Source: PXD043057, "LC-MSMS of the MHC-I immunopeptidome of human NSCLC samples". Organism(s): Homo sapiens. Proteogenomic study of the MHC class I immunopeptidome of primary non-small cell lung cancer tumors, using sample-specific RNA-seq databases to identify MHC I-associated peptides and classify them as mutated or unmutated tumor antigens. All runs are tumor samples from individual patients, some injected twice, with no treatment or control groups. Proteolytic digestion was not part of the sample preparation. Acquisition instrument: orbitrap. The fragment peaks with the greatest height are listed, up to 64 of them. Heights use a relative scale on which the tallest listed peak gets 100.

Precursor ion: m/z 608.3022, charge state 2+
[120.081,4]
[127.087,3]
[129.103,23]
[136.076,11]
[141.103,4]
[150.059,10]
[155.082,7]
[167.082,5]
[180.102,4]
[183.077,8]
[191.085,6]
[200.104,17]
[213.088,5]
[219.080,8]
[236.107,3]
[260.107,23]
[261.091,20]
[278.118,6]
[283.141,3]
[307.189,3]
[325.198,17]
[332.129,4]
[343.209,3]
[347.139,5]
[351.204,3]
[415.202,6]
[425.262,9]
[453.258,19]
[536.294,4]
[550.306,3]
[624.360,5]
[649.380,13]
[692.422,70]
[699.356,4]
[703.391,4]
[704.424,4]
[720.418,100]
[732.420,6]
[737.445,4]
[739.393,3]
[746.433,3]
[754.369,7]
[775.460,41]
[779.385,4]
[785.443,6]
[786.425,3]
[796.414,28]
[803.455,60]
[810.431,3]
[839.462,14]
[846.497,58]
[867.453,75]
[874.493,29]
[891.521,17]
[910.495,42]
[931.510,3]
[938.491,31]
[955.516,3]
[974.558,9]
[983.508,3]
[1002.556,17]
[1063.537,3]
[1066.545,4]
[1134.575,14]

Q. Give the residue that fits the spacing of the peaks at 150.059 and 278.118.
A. It works out to 128.059, which fits glutamine (Q) (residue mass 128.059).

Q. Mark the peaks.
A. 150.059 y1 +M | 278.118 y2 +Q | 325.198 b3 +APR | 453.258 b4 +Q | 550.306 b5 +P | 720.418 b7 +GL | 867.453 b8 +M[+15.9949] | 938.491 b9 +A | 1066.545 b10 +Q | 260.107 y2-H2O | 261.091 y2-NH3 | 332.129 y3-NH3 | 699.356 y7-CH4SO | 983.508 y9-CH4SO | 307.189 b3-H2O | 703.391 b7-NH3 | 803.455 b8-CH4SO | 874.493 b9-CH4SO | 1002.556 b10-CH4SO | 141.103 a2 | 425.262 a4 | 692.422 a7 | 839.462 a8 | 910.495 a9 | 283.141 internal QPG | 347.139 internal M[+15.9949]AQ | 415.202 internal PGLM[+15.9949] | 536.294 internal PRQPG | 649.380 internal PRQPGL

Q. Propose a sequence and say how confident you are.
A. APRQPGLM[+15.9949]AQM, very high, 99%